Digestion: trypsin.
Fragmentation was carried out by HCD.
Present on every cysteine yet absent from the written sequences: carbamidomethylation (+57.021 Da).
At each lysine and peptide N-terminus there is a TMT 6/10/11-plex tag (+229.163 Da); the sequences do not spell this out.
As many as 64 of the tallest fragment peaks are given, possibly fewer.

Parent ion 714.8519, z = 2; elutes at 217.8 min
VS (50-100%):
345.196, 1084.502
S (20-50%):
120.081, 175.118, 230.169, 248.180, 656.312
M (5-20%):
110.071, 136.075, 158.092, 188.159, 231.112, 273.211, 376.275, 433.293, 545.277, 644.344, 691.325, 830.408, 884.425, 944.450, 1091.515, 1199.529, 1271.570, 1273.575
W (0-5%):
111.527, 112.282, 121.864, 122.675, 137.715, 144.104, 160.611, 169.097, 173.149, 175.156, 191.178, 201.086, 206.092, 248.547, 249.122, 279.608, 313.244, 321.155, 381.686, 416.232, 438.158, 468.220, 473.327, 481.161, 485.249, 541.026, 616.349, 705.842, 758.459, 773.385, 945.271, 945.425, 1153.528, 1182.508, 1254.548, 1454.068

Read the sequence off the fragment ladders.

The uncharged mass of the precursor at m/z 714.8519 (2+) is 1427.689 Da.

Series: y; read from: C-terminus; start: water plus a proton (19.018):
y1 175.118: +156.100 = R
y3 485.249: +310.131 = tentatively F + Y, order unknown
y5 656.312: +171.063 = tentatively G + N, order unknown
y7 884.425: +228.113 = tentatively D + L/I, or E + V, or M + P, order unknown
y9 1084.502: +200.077 = tentatively A + E, order unknown
From the last y ion to the whole peptide (MH+): 344.19 = maybe D, after taking off the terminal +229.16

b ladder (N-terminus first), start = proton (1.007):
b1 345.196: +344.189 = maybe D, after taking off the terminal +229.16
b2 416.232: +71.036 = A
b3 545.277: +129.045 = E
b4 644.344: +99.067 = V
b5 773.385: +129.041 = E
b6 830.408: +57.023 = G
b7 944.450: +114.042 = N
b8 1091.515: +147.065 = F
Taking water and the last b ion from MH+ leaves 319.17 = tentatively R + Y, order unknown

From b 1091.515, y 175.118 and the neutral mass: 163.07 = Y

Putting the steps together: <gap 344.189>AEVEGNFYR. This is not a full sequence.

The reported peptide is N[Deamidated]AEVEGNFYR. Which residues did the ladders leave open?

The gap of 344.189 is [TMT6plex]-N[Deamidated], calculated 344.190.
Whole peptide: calculated 1427.688 Da, measured 1427.689.

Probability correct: 0.99
Labelled peaks: {"y1+": 175.118, "y3+": 485.249, "y5+": 656.312, "y7+": 884.425, "y9+": 1084.502, "b1+": 345.196, "b2+": 416.232, "b3+": 545.277, "b4+": 644.344, "b5+": 773.385, "b6+": 830.408, "b7+": 944.450, "b8+": 1091.515, "y1-NH3+": 158.092, "y2-NH3+": 321.155, "y3-NH3+": 468.220, "a4+": 616.349, "prec-H2O++": 705.842, "int AE": 201.086, "immonium F": 120.081, "immonium Y": 136.075, "cleaved tag": 230.169}